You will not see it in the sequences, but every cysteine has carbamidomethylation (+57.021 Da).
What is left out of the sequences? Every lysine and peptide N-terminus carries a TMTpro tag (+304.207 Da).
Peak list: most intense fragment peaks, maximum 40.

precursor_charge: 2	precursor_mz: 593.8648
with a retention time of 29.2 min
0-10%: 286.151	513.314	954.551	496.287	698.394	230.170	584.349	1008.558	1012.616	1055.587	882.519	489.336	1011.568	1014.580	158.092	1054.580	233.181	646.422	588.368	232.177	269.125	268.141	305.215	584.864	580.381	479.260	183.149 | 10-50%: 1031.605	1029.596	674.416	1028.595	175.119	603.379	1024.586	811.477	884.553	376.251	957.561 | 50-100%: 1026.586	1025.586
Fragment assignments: y1 +R (175.119) | y4 +PIQ (513.314) | y5 +A (584.349) | y6 +N (698.394) | y7 +L (811.477) | b1 +A (376.251) | b2 +L (489.336) | b3 +N (603.379) | b4 +A (674.416) | b6 +PI (884.553) | b7 +Q (1012.616) | y1-17 (158.092) | y2-17 (286.151) | y4-17 (496.287) | a4 (646.422) | precursor-18(2+) (584.864) | tag ion (305.215)
Match: ALNAPIQR
How sure: very strong
Close rivals: none
Modifications: only the fixed ones | Molecular formula: C46[13C]7H92N14[15N]2O14 | Precursor error: -0.3 ppm | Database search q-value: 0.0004 | Source protein: Methylcrotonoyl-CoA carboxylase beta chain, mitochondrial (Mccc2, Q3ULD5) | Location: 548-555 | Taxon: Mus musculus | Residues the ladder does not order: P5-I6

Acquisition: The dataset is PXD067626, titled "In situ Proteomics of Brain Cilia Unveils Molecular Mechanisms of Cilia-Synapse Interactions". The sample was sourced from Mus musculus. Conditions of this sample: extract: streptavidin-enriched biotinylated proteins; fraction: fraction 8. Proteins were digested with trypsin. Ions fragmented via HCD.